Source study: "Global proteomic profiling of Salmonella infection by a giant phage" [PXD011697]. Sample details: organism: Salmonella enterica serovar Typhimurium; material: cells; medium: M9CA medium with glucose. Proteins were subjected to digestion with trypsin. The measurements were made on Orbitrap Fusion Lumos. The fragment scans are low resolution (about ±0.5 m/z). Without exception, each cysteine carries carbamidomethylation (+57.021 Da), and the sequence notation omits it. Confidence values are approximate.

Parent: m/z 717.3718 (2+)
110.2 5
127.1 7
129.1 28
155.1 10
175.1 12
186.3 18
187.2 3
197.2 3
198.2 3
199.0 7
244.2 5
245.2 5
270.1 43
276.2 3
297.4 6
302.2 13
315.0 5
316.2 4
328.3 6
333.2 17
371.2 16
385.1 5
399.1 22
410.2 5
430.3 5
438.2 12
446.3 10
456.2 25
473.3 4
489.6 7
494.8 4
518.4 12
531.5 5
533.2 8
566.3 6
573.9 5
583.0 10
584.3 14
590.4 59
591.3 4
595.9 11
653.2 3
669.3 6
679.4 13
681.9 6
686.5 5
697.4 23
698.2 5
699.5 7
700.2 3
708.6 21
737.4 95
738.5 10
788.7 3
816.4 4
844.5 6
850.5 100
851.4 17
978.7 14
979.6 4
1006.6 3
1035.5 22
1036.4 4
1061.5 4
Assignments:
- 175.1: y1
- 276.2: y2
- 333.2: y3
- 446.3: y4
- 533.2: y5
- 590.4: y6
- 737.4: y7
- 850.5: y8
- 978.7: y9
- 1035.5: y10
- 518.4: y10++
- 583.0: y11++
- 155.1: b2
- 270.1: b3
- 399.1: b4
- 456.2: b5
- 584.3: b6
- 697.4: b7
- 844.5: b8
- 438.2: b5-H2O
- 566.3: b6-H2O
- 679.4: b7-H2O
- 127.1: a2
- 371.2: a4
- 816.4: a8
- 708.6: precursor-H2O++
- 591.3: y6 isotope
- 698.2: b7 isotope
- 738.5: y7 isotope
- 851.4: y8 isotope
- 979.6: y9 isotope
- 1036.4: y10 isotope
Top candidate: [Delta:H(2)C(2)]-AGDEGKLFGSIGTR (more likely than not, 75%)
Measured neutral mass: 1432.729 Da